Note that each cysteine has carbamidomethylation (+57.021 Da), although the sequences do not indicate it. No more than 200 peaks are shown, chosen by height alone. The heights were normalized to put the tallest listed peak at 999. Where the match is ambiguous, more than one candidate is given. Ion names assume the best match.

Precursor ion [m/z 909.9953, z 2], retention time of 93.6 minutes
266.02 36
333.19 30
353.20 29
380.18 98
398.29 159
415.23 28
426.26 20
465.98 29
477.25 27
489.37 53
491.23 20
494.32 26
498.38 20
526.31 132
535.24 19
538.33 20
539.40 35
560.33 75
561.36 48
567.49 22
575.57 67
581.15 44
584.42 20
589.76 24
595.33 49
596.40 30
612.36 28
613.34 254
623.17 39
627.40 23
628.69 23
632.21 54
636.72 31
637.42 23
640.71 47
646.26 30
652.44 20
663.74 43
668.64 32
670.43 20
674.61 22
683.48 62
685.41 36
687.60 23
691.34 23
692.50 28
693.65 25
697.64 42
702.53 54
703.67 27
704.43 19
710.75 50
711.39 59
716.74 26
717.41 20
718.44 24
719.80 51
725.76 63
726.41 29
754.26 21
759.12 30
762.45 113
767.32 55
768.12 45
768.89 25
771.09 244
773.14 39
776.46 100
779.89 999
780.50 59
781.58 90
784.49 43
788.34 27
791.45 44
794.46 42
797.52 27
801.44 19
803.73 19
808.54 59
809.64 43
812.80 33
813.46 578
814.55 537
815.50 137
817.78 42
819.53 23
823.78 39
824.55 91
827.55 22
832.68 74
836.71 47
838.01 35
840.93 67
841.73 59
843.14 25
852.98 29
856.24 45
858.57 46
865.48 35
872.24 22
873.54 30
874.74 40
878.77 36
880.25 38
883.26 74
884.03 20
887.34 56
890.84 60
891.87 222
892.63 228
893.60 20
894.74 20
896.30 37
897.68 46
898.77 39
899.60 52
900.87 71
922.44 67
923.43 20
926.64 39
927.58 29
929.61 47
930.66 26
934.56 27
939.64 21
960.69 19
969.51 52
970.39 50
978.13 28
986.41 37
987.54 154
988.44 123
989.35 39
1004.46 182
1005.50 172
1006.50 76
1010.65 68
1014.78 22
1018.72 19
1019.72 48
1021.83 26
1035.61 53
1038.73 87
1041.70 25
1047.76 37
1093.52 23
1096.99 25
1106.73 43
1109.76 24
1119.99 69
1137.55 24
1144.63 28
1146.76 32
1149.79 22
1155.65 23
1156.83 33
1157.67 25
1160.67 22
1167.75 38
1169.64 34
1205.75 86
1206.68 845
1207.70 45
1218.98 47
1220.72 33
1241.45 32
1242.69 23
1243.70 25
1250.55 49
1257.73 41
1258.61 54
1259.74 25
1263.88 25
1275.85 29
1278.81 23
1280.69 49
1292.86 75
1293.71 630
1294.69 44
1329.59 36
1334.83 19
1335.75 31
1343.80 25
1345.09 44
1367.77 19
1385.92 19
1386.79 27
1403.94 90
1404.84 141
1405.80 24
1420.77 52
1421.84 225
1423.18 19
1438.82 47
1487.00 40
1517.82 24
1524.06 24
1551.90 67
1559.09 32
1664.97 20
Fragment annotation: 539.40: y5; 652.44: y6 +L; 781.58: y7 +E; 1109.76: y10 +VND; 1206.68: y11 +P; 1293.71: y12 +S; 1421.84: y13 +Q; 779.89: y14^2 +H; 398.29: b3 +FIH; 526.31: b4 +Q; 613.34: b5 +S; 1038.73: b9; 1280.69: b11 +EL; 1367.77: b12 +S; 1438.82: b13 +A; 1551.90: b14 +L; 776.46: b14^2; 1664.97: b15 +I; 1404.84: y13-NH3; 771.09: y14-H2O^2; 380.18: b3-H2O; 595.33: b5-H2O; 791.45: b7-H2O; 1420.77: b13-H2O; 1207.70: y11+i; 1294.69: y12+i; 1405.80: y13-NH3+i
What it could be:
#1 FIHQSPVNDELSALIK(+8), probability 0.99
Modifications: a heavy SILAC label on K16; Formula: C76[13C]6H131N19[15N]2O25; Precursor error: -0.4 ppm; Share of listed intensity explained: 35%; Bonds covered: 12 of 15; Protein match: Alkylhydroperoxidase AhpD family protein (NWMN_2371, A0A0H3KIR5); Position in protein: 22-37

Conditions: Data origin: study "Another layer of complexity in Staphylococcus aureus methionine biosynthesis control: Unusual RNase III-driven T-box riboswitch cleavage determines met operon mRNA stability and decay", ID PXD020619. Sampled organism(s): Staphylococcus aureus subsp. aureus str. Newman. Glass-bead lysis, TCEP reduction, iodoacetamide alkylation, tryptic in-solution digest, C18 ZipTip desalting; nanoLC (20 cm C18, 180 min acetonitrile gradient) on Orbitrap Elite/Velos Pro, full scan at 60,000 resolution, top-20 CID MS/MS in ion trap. Cleavage enzyme: trypsin. Fragmentation by CID. Fragment masses are of low resolution, good to about 0.5 m/z.